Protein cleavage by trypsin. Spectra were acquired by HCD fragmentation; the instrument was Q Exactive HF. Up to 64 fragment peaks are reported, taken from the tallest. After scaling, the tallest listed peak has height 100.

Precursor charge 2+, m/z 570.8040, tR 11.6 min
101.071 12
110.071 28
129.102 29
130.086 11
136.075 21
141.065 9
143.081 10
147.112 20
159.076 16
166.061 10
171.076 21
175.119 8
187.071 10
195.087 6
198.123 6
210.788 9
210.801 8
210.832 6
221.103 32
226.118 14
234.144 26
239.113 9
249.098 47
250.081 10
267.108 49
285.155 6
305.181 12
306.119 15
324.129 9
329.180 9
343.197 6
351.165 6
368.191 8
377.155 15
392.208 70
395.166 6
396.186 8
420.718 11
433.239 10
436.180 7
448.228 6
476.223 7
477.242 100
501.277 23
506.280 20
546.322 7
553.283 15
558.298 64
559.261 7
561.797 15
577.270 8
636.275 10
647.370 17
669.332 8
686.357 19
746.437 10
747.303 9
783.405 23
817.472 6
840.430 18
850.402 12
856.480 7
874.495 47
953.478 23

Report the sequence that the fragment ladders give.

The precursor has m/z 570.8040 and charge 2+, which gives a neutral mass of 1139.593 Da.

y ladder, starting at 19.018 for water plus a proton, read from the C-terminus:
y1 147.112: +128.094 = K
y2 234.144: +87.032 = S
y3 305.181: +71.037 = A
y4 433.239: +128.058 = Q
y5 546.322: +113.083 = L/I
y6 647.370: +101.048 = T
y7 746.437: +99.067 = V
y8 817.472: +71.035 = A
y9 874.495: +57.023 = G
Delta mass, final y ion to intact peptide (MH+): 266.11 = a mass that would fit E + H

b ions read from the N-terminal end; the starting point is a proton (1.007):
b2 267.108: +266.101 = a mass that would fit E + H
b3 324.129: +57.021 = G
b4 395.166: +71.037 = A

Sequence with mass gaps: <266.101>GAVTLQASK. L = Leu or Ile.

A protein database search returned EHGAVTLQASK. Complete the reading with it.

266.101 = EH (calculated 266.102)
Its calculated mass is 1139.593 Da, and the precursor gives 1139.593.

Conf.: firm
Fragment annotation:
m/z 147.112: y1
m/z 234.144: y2
m/z 305.181: y3
m/z 433.239: y4
m/z 546.322: y5
m/z 647.370: y6
m/z 746.437: y7
m/z 817.472: y8
m/z 874.495: y9
m/z 506.280: y10^2+
m/z 267.108: b2
m/z 324.129: b3
m/z 395.166: b4
m/z 129.102: y1-H2O
m/z 130.086: y1-NH3
m/z 856.480: y9-H2O
m/z 249.098: b2-H2O
m/z 306.119: b3-H2O
m/z 377.155: b4-H2O
m/z 476.223: b5-H2O
m/z 577.270: b6-H2O
m/z 239.113: a2
m/z 561.797: precursor-H2O^2+
m/z 329.180: int GAVT
m/z 343.197: int TLQ
m/z 101.071: immonium Q
m/z 110.071: immonium H